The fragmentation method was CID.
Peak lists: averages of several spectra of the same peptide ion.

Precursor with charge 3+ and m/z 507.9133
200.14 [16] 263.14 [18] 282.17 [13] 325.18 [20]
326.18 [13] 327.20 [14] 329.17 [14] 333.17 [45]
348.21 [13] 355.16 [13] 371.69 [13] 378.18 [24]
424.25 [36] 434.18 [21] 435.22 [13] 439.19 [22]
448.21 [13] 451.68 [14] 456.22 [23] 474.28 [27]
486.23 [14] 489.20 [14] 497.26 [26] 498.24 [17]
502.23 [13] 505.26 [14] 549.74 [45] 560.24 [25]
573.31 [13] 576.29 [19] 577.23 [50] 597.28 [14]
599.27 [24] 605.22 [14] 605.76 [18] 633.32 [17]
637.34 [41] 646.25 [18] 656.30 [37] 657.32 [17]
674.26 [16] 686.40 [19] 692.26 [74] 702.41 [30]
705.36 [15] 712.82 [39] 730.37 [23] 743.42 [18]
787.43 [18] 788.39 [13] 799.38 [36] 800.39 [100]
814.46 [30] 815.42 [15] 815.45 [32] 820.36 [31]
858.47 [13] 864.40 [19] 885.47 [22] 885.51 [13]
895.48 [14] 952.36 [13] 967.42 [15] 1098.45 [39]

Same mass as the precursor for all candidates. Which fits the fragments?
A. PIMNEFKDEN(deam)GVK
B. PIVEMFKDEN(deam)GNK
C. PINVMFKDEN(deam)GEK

Answer: C

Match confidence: 99%
Assignments: b(3) 325.18, INV internal 327.20, y(3) 333.17, VMF internal 378.18, b(4) 424.25, y(4) 448.21, prec-NH3³⁺ 502.23, y(9)²⁺ 549.74, y(5)-NH3 560.24, y(5) 577.23, y(10)²⁺ 599.27, y(11)²⁺ 656.30, y(6)-H2O 674.26, y(6) 692.26, y(12)²⁺ 712.82, y(7) 820.36, y(8) 967.42, y(9) 1098.45